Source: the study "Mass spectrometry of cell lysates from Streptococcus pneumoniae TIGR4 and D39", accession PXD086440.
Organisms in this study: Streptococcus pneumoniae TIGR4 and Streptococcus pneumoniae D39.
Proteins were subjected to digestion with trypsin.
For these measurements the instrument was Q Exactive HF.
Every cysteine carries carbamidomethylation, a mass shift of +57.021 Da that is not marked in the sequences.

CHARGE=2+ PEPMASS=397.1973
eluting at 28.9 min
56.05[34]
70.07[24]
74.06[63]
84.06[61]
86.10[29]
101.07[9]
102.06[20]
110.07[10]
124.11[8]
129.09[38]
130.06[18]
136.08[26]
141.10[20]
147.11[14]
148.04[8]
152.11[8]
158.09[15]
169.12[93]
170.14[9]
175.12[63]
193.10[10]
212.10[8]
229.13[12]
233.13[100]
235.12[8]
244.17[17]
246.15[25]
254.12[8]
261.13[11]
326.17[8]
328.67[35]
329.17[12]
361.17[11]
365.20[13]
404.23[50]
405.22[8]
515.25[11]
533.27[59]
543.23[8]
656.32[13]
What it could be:
1. M[Oxidation]IEGTAR | near certain, 99%
Modified residues: oxidation on M1; Monoisotopic mass: 792.3800 Da; Precursor error: +0.1 ppm; Source protein: Large ribosomal subunit protein uL11 (rplK, Q04LP7); Protein's organism: Streptococcus pneumoniae; Observed mass: 792.380 Da
Assigned peaks: immonium T = 74.06, immonium L/I = 86.10, immonium E = 102.06, y1-NH3 = 158.09, y1 = 175.12, y2-NH3 = 229.13, a2 = 233.13, y2 = 246.15, b2 = 261.13, b3-CH4SO = 326.17, precursor-CH4SO++ = 365.20, y4 = 404.23, y5-H2O = 515.25, y5 = 533.27